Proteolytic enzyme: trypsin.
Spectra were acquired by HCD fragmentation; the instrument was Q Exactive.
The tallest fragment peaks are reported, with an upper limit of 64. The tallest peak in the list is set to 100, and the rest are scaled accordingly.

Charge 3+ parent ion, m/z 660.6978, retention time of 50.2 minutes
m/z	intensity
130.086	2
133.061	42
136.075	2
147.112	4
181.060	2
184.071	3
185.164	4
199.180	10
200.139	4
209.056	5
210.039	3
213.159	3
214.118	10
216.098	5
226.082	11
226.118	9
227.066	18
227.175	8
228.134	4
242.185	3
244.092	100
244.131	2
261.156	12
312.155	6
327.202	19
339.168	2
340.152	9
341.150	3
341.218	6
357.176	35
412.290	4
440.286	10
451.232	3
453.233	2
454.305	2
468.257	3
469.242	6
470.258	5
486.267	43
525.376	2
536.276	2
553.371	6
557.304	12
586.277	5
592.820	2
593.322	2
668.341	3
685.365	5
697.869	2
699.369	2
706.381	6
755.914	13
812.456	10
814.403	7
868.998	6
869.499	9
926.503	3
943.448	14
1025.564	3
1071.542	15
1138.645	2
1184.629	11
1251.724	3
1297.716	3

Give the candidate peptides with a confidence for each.
* DQLIVNLLKEEQAPQNK	firm

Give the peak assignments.
147.112 = y1, 261.156 = y2, 486.267 = y4, 557.304 = y5, 685.365 = y6, 814.403 = y7, 943.448 = y8, 1071.542 = y9, 536.276 = y9(2+), 1184.629 = y10, 592.820 = y10(2+), 1297.716 = y11, 706.381 = y12(2+), 755.914 = y13(2+), 812.456 = y14(2+), 868.998 = y15(2+), 244.092 = b2, 357.176 = b3, 470.258 = b4, 130.086 = y1-NH3, 244.131 = y2-NH3, 468.257 = y4-H2O, 469.242 = y4-NH3, 668.341 = y6-NH3, 697.869 = y12-NH3(2+), 226.082 = b2-H2O, 227.066 = b2-NH3, 339.168 = b3-H2O, 340.152 = b3-NH3, 453.233 = b4-NH3, 216.098 = a2, 185.164 = internal IV-CO, 199.180 = internal LI-CO, 200.139 = internal NL-CO, 213.159 = internal IV, 214.118 = internal VN, 226.118 = internal PQ, 227.175 = internal LI, 228.134 = internal NL, 242.185 = internal LK, 327.202 = internal IVN, 341.218 = internal NLL, 440.286 = internal LIVN, 454.305 = internal QLIV, 593.322 = y10(2+) isotope, 869.499 = y15(2+) isotope

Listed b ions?
b2, b3 and b4.